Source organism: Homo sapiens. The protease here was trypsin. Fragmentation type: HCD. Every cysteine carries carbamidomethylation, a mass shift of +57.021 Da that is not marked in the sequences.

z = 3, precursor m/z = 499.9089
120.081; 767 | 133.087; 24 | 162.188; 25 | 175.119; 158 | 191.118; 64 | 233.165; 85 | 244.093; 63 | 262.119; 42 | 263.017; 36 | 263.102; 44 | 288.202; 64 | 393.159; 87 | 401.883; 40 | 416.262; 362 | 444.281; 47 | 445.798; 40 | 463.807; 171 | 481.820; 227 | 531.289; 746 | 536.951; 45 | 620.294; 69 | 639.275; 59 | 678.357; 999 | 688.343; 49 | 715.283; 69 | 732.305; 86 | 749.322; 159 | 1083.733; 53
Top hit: MFNLNEAFDQLR [very strong, 99%]
Precursor mass error: -2.2 ppm
Species: Homo sapiens
Stretches of unproven order: M1-N3, L4-E6
Ions assigned: 120.08 = imm F | 175.12 = y1 | 244.09 = internal NE | 262.12 = internal FN | 263.10 = internal FD | 288.20 = y2 | 393.16 = b3 | 416.26 = y3 | 531.29 = y4 | 678.36 = y5 | 732.31 = b6-NH3 | 749.32 = b6